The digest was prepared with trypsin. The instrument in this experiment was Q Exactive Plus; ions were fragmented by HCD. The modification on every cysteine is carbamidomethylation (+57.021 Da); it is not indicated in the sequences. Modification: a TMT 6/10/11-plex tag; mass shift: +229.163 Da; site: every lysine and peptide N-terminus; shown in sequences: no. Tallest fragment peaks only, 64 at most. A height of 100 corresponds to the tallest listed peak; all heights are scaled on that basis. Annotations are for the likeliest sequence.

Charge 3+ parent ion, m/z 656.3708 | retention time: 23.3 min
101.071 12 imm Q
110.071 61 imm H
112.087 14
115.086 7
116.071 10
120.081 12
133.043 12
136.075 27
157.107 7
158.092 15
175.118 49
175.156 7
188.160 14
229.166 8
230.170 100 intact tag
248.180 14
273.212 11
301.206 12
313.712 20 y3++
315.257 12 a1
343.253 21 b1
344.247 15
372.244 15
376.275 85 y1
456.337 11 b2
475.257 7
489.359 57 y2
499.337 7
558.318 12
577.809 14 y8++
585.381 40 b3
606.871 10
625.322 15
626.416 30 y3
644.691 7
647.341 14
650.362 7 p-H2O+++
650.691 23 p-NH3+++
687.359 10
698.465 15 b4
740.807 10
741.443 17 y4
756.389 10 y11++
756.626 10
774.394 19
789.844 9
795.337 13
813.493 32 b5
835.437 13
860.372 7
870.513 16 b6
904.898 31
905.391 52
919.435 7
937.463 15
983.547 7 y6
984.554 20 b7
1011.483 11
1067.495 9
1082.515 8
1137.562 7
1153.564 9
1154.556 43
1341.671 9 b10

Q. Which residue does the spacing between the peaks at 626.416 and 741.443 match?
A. The spacing of 115.027 matches aspartate (D), whose residue mass is 115.027.

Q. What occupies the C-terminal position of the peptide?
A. Lysine, i.e. K.

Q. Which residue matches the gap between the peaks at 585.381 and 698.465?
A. The residue matching the gap of 113.084 is leucine or isoleucine (L/I), residue mass 113.084.

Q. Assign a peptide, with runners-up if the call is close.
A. LLEIDGNNQDHLK (near certain, 99%)

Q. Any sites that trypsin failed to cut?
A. No missed sites.

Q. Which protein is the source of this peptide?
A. non-specific serine/threonine protein kinase (KSR1, A0A8V1AP60), residues 624 to 636.